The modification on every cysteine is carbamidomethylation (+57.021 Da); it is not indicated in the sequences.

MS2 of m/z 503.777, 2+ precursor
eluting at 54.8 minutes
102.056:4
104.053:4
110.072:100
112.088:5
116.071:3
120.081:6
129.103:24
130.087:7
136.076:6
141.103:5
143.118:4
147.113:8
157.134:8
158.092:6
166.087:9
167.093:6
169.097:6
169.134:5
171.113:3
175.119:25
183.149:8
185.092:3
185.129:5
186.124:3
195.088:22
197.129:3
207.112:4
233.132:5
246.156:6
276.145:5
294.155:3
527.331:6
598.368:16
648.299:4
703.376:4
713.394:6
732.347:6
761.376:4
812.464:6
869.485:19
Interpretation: HGVDAPALAR
Conf.: high
Modified residues: none | Elemental formula: C43H71N15O13 | Calculated mass: 1005.5356 Da | Intensity explained: 67% | Bond coverage: 7 of 9 | Source protein: N-acetyltransferase YedL (L490_3495, A0ABR4RJ19) | Residues: 338-347 | Organism: Bordetella bronchiseptica | Order not shown by the fragments: P6-L8
Peak assignments:
102.056:4 "?"
104.053:4 "?"
110.072:100 "Imm-H"
112.088:5 "Imm-R-17"
116.071:3 "?"
120.081:6 "?"
129.103:24 "?"
130.087:7 "?"
136.076:6 "?"
141.103:5 "int AP-28"
143.118:4 "?"
147.113:8 "?"
157.134:8 "int AL-28"
158.092:6 "y1-17"
166.087:9 "?"
167.093:6 "a2"
169.097:6 "int AP"
169.134:5 "?"
171.113:3 "?"
175.119:25 "y1"
183.149:8 "?"
185.092:3 "?"
185.129:5 "int AL"
186.124:3 "?"
195.088:22 "b2"
197.129:3 "?"
207.112:4 "?"
233.132:5 "?"
246.156:6 "y2"
276.145:5 "b3-18"
294.155:3 "b3"
527.331:6 "y5"
598.368:16 "y6"
648.299:4 "?"
703.376:4 "?"
713.394:6 "y7"
732.347:6 "?"
761.376:4 "?"
812.464:6 "y8"
869.485:19 "y9"

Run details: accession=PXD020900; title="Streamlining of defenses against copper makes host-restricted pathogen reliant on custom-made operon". The sample analysed here came from Bordetella bronchiseptica. Recorded for this sample: material: cells; medium: Stainer-Scholte medium. Proteins were proteolysed with trypsin. Data acquired on Q Exactive.